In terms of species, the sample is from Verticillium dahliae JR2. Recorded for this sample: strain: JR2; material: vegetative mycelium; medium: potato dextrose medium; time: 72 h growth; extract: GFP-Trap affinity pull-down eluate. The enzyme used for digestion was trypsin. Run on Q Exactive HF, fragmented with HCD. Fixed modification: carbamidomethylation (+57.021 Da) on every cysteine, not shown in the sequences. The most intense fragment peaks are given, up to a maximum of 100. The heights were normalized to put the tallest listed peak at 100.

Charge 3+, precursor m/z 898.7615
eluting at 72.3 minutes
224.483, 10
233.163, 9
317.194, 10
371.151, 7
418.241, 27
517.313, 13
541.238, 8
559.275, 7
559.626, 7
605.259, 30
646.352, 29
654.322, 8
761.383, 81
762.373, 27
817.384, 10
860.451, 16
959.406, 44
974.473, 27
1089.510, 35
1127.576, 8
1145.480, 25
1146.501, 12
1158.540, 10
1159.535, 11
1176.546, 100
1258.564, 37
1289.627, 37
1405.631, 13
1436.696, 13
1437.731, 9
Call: YPDTQPQEWLFLSDNVDEVTAAR [0.99]
Mods: none
Explained intensity: 84%
Bonds covered: 14 of 22
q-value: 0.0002
Neutral mass: 2693.263 Da
Residues the ladder does not order: Y1-Q5, P6-E8, A21-R23
Ion assignments: y3 317.194, y4 418.241, y5 517.313, internal PQEW 541.238, b5 605.259, y6 646.352, internal PQEWL 654.322, y7 761.383, y8 860.451, b8 959.406, y9 974.473, y10 1089.510, b9 1145.480, y11-H2O 1158.540, y11-NH3 1159.535, y11 1176.546, b10 1258.564, y12 1289.627, b11 1405.631, y13 1436.696